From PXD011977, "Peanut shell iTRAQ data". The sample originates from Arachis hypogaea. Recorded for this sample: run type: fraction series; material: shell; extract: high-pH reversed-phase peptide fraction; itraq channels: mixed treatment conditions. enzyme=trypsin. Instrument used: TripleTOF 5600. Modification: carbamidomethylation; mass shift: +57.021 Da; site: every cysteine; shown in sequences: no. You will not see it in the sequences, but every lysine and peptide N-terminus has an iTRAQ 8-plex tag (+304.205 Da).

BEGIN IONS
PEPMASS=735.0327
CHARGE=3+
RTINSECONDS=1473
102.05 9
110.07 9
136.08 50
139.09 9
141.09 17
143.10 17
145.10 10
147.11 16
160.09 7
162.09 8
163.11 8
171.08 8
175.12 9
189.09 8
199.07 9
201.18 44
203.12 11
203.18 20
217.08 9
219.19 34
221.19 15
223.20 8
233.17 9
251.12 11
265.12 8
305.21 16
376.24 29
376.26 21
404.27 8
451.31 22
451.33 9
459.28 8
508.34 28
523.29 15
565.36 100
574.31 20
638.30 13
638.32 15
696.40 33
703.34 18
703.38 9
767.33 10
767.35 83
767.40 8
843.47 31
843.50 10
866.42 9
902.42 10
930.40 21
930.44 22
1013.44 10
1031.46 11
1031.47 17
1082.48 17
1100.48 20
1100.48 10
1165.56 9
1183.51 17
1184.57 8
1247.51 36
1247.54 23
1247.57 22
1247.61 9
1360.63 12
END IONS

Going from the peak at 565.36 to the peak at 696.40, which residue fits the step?
They sit 131.04 apart, and that matches methionine (M) (residue mass 131.04).

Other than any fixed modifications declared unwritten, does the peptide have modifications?
Yes. The peptide carries the following: oxidation on M2.

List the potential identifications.
AM(ox)DEYTSEIFMGGK
Assignment confidence: 99%
Close rivals: none found

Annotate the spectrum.
* 102.05 = E immonium
* 136.08 = Y immonium
* 305.21 = intact tag
* 451.31 = y1
* 508.34 = y2
* 523.29 = b2
* 565.36 = y3
* 574.31 = b3-CH4SO
* 638.32 = b3
* 696.40 = y4
* 767.35 = b4
* 843.47 = y5
* 866.42 = b5-CH4SO
* 1013.44 = b6-H2O
* 1031.47 = b6
* 1100.48 = b7-H2O
* 1247.54 = b8
* 1360.63 = b9

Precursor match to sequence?
The calculated m/z is 735.0339, so the error is -1.6 ppm.

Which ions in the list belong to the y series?
y1, y2, y3, y4 and y5.